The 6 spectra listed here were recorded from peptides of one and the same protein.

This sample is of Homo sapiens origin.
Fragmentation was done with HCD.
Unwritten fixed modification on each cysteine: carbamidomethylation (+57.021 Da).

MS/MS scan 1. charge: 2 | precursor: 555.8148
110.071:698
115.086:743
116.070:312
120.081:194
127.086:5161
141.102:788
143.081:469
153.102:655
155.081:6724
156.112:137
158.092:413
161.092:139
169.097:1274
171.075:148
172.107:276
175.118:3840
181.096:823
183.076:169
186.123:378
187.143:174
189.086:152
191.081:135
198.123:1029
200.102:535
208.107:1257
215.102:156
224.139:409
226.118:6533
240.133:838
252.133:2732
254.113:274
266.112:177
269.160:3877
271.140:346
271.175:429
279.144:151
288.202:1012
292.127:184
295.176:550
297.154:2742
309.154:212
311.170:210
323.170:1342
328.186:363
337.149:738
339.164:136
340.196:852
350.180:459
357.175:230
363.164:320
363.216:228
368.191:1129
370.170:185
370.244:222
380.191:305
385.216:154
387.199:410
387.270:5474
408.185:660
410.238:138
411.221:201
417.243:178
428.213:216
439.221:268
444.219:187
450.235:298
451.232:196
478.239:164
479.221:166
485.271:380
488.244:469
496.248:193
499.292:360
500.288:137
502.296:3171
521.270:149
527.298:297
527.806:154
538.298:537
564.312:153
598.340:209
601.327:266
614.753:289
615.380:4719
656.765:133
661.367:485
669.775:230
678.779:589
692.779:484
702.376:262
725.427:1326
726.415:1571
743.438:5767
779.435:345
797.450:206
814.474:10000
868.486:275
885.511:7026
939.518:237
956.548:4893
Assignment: GPAAAQLDVLR (prob. 99%)
Matched peaks:
mz,ion
115.086,internal AA-CO
127.086,a2
141.102,internal PA-CO
143.081,internal AA
155.081,b2
158.092,y1-NH3
169.097,internal PA
172.107,internal AQ-CO
175.118,y1
198.123,a3
200.102,internal AQ
208.107,b3-H2O
215.102,internal DV
226.118,b3
240.133,internal PAA
269.160,a4
271.140,internal AAQ
271.175,y2-NH3
279.144,b4-H2O
288.202,y2
297.154,b4
311.170,internal PAAA
328.186,internal LDV
340.196,a5
350.180,b5-H2O
357.175,internal QLD
363.216,y6-H2O++
368.191,b5
370.244,y3-NH3
387.270,y3
428.213,internal AQLD
478.239,b6-H2O
479.221,b6-NH3
485.271,y4-NH3
496.248,b6
502.296,y4
615.380,y5
725.427,y6-H2O
726.415,y6-NH3
743.438,y6
797.450,y7-NH3
814.474,y7
868.486,y8-NH3
885.511,y8
939.518,y9-NH3
956.548,y9

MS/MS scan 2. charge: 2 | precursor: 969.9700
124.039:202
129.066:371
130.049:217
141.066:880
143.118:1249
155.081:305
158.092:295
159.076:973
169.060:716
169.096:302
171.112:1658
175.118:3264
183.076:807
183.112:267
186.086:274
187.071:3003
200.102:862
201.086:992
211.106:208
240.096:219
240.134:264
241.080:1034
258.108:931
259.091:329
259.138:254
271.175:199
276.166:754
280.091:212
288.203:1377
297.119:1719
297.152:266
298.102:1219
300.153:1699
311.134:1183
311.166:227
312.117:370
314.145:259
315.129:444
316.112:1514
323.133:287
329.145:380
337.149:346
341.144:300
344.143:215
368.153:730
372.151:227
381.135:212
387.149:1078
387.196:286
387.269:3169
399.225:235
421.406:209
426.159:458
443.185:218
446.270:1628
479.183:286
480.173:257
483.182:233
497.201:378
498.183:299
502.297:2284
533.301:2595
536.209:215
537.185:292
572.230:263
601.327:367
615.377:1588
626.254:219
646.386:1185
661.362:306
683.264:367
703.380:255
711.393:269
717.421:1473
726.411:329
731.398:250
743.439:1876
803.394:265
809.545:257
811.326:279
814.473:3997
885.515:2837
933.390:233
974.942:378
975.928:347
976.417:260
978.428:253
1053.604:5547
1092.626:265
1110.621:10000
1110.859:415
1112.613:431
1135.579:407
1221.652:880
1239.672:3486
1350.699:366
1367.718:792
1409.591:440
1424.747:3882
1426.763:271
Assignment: GEEAQGQEGPAAAQLDVLR (prob. 90%)
Matched peaks:
mz,ion
155.081,internal GP
158.092,y1-NH3
159.076,a2
169.060,b2-H2O
169.096,internal PA
175.118,y1
183.076,internal EA-H2O
186.086,internal QG
187.071,b2
200.102,internal AQ
201.086,internal EA
240.096,internal QE-H2O
240.134,internal PAA
241.080,internal EE-H2O
258.108,internal QE
259.091,internal EE
271.175,y2-NH3
288.203,y2
297.119,internal GQE-H2O
297.152,internal GPAA
298.102,b3-H2O
311.134,internal EAQ-H2O
314.145,internal QGQ
315.129,internal GQE
316.112,b3
329.145,internal EAQ
372.151,internal GQEG
387.149,b4
387.269,y3
443.185,internal QGQE
497.201,b5-H2O
498.183,b5-NH3
502.297,y4
572.230,b6
615.377,y5
683.264,b7-NH3
726.411,y6-NH3
743.439,y6
811.326,b8-H2O
814.473,y7
885.515,y8
1053.604,y10
1092.626,y11-H2O
1110.621,y11
1221.652,y12-H2O
1239.672,y12
1350.699,y13-NH3
1367.718,y13
1424.747,y14

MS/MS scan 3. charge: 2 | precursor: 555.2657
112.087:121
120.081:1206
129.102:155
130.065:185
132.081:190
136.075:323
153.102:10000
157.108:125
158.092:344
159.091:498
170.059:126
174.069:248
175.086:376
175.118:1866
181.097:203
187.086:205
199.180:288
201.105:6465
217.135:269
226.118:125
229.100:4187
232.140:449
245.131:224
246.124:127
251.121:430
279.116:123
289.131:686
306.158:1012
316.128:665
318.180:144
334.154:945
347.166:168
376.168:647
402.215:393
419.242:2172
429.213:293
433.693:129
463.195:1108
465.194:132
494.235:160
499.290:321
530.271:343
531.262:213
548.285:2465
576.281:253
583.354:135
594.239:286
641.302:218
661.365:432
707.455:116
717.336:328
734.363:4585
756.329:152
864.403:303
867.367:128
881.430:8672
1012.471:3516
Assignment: PMFWEIMR (prob. 99%)
Matched peaks:
mz,ion
112.087,imm(R-NH3)
120.081,imm(F)
157.108,y1-H2O
158.092,y1-NH3
159.091,imm(W)
175.118,y1
201.105,a2
217.135,internal IM-CO
229.100,b2
245.131,internal IM
251.121,internal MF-CO
279.116,internal MF
289.131,y2-NH3
306.158,y2
316.128,internal WE
334.154,internal FW
376.168,b3
402.215,y3-NH3
419.242,y3
429.213,internal WEI
463.195,internal FWE
465.194,internal MFW
530.271,y4-H2O
531.262,y4-NH3
548.285,y4
576.281,internal FWEI
594.239,internal MFWE
717.336,y5-NH3
734.363,y5
864.403,y6-NH3
881.430,y6
1012.471,y7

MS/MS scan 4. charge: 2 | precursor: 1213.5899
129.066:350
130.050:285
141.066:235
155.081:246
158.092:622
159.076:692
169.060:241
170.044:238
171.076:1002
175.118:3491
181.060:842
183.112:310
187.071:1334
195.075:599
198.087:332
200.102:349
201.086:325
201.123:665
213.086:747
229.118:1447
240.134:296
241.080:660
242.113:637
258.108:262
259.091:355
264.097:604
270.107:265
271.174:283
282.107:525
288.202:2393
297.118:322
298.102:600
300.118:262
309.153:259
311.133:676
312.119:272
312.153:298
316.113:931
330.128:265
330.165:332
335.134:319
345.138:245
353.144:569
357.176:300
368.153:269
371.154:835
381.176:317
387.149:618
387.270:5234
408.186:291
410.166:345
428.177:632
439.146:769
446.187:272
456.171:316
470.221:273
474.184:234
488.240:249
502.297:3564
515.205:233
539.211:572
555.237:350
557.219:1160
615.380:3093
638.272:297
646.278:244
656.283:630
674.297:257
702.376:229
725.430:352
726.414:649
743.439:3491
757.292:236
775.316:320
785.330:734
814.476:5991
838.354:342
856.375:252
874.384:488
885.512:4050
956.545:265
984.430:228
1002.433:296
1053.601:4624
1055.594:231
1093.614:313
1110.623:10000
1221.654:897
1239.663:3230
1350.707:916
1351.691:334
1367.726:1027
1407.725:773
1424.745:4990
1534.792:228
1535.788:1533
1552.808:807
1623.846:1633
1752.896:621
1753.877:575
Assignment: VETSAGEEAQGQEGPAAAQLDVLR (prob. 99%)
Matched peaks:
mz,ion
129.066,internal AG
141.066,internal SA-H2O
155.081,internal GP
158.092,y1-NH3
159.076,internal SA
169.060,internal GE-H2O
175.118,y1
187.071,internal GE
200.102,internal AQ
201.086,internal EA
201.123,a2
229.118,b2
240.134,internal PAA
241.080,internal EE-H2O
258.108,internal QE
259.091,internal EE
271.174,y2-NH3
288.202,y2
298.102,internal GEE-H2O
312.119,internal EEA-H2O
312.153,b3-H2O
316.113,internal GEE
330.128,internal EEA
330.165,b3
345.138,internal SAGE
357.176,internal QLD
387.149,internal AGEE
387.270,y3
470.221,b5-H2O
502.297,y4
615.380,y5
656.283,b7-H2O
674.297,b7
725.430,y6-H2O
726.414,y6-NH3
743.439,y6
785.330,b8-H2O
814.476,y7
874.384,b9
885.512,y8
956.545,y9
984.430,b10-H2O
1002.433,b10
1053.601,y10
1110.623,y11
1221.654,y12-H2O
1239.663,y12
1350.707,y13-NH3
1367.726,y13
1407.725,y14-NH3
1424.745,y14
1534.792,y15-H2O
1535.788,y15-NH3
1552.808,y15
1623.846,y16
1752.896,y17

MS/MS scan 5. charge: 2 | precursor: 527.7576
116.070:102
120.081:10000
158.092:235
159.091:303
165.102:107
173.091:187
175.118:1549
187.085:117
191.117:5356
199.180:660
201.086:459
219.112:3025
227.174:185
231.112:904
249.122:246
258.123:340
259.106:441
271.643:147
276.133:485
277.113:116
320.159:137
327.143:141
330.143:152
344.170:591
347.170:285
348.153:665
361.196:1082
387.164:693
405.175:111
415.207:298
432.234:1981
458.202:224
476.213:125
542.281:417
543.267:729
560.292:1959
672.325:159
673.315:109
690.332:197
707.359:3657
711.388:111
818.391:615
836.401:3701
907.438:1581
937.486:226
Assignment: FAEFQAWR (prob. 99%)
Matched peaks:
mz,ion
120.081,imm(F)
158.092,y1-NH3
159.091,imm(W)
173.091,internal AE-CO
175.118,y1
191.117,a2
201.086,internal AE
219.112,b2
258.123,internal AW
276.133,internal FQ
320.159,a3
330.143,b3-H2O
344.170,y2-NH3
347.170,internal FQA
348.153,b3
361.196,y2
387.164,internal EFQ-H2O
405.175,internal EFQ
415.207,y3-NH3
432.234,y3
476.213,internal AEFQ
542.281,y4-H2O
543.267,y4-NH3
560.292,y4
690.332,y5-NH3
707.359,y5
818.391,y6-H2O
836.401,y6
907.438,y7

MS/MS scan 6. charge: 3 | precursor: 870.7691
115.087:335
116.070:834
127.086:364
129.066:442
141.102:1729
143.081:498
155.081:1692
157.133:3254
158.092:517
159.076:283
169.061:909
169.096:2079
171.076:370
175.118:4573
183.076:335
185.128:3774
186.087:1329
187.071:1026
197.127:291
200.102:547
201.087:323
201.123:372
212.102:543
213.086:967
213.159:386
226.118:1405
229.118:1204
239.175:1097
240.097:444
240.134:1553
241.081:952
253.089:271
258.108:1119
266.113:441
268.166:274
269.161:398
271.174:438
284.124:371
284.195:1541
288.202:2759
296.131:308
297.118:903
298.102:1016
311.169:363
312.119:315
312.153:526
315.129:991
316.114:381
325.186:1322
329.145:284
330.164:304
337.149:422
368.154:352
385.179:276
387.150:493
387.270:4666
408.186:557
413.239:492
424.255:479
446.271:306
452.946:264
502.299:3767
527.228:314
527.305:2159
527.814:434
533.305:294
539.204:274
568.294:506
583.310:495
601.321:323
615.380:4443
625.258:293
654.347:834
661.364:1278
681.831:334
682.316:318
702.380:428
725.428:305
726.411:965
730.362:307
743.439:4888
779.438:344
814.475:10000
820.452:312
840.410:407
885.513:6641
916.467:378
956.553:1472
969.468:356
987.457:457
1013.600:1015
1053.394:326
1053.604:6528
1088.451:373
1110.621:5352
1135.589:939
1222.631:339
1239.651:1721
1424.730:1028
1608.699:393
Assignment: ALVETSAGEEAQGQEGPAAAQLDVLR (prob. 99%)
Matched peaks:
mz,ion
115.087,internal AA-CO
127.086,internal GP-CO
129.066,internal AG
141.102,internal PA-CO
143.081,internal AA
155.081,internal GP
157.133,a2
158.092,y1-NH3
159.076,internal SA
169.061,internal GE-H2O
169.096,internal PA
175.118,y1
183.076,internal EA-H2O
185.128,b2
186.087,internal QG
187.071,internal GE
200.102,internal AQ
201.087,internal EA
201.123,internal VE-CO
213.159,internal LV
226.118,internal GPA
229.118,internal VE
240.097,internal QE-H2O
240.134,internal PAA
258.108,internal QE
266.113,internal EGP-H2O
271.174,y2-NH3
284.124,internal EGP
284.195,b3
288.202,y2
297.118,internal GQE-H2O
298.102,internal GEE-H2O
311.169,internal PAAA
312.153,internal VET-H2O
315.129,internal GQE
316.114,internal GEE
329.145,internal EAQ
330.164,internal VET
385.179,internal AQGQ
387.150,internal AGEE
387.270,y3
413.239,b4
502.299,y4
527.305,y10++
583.310,b6-H2O
601.321,b6
615.380,y5
654.347,b7-H2O
725.428,y6-H2O
726.411,y6-NH3
743.439,y6
814.475,y7
840.410,b9-H2O
885.513,y8
956.553,y9
987.457,b10
1053.604,y10
1110.621,y11
1222.631,y12-NH3
1424.730,y14

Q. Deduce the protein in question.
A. Guanine nucleotide exchange factor for Rab-3A (RAB3IL1, Q8TBN0).

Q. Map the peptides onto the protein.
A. ALVETSAGEEAQGQEGPAAAQLDVLR (38-63), VETSAGEEAQGQEGPAAAQLDVLR (40-63), GEEAQGQEGPAAAQLDVLR (45-63), GPAAAQLDVLR (53-63), FAEFQAWR (225-232), PMFWEIMR (358-365).

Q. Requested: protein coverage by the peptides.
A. 42 out of 382 residues (11%).